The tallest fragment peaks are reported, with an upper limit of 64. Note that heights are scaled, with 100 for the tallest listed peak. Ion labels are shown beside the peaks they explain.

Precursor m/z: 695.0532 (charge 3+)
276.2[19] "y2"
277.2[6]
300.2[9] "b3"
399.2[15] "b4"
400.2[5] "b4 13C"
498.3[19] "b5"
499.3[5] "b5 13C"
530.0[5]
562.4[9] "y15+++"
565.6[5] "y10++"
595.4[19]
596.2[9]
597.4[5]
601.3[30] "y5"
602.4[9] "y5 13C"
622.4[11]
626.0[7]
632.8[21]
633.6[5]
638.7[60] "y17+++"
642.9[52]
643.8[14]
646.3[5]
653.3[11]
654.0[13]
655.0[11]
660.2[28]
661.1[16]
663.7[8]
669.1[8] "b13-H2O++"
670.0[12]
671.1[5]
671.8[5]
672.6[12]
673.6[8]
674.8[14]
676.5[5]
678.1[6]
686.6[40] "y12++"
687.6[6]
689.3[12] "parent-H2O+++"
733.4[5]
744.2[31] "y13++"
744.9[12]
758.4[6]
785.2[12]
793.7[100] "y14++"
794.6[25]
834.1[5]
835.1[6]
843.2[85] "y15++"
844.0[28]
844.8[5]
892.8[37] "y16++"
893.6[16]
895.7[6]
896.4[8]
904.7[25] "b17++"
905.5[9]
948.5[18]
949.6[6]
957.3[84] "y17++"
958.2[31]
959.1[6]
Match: AVEVVVDELKANSKPVETR
How sure: 0.99
Mass error: +2.7 ppm
Intensity explained: 54%
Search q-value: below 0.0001

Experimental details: The biological source of the sample is Eubacterium limosum. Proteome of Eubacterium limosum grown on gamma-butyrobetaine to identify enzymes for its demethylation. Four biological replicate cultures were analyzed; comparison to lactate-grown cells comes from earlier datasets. Conditions of this sample: strain: ATCC 8486; genome: CP019962.1; material: cells; treatment: gamma-butyrobetaine as growth substrate; dose: 50 mM; medium: defined anaerobic low salt medium. The digestion used trypsin. What were the spectra measured on? Orbitrap Fusion. The fragment scans are low resolution (about ±0.5 m/z).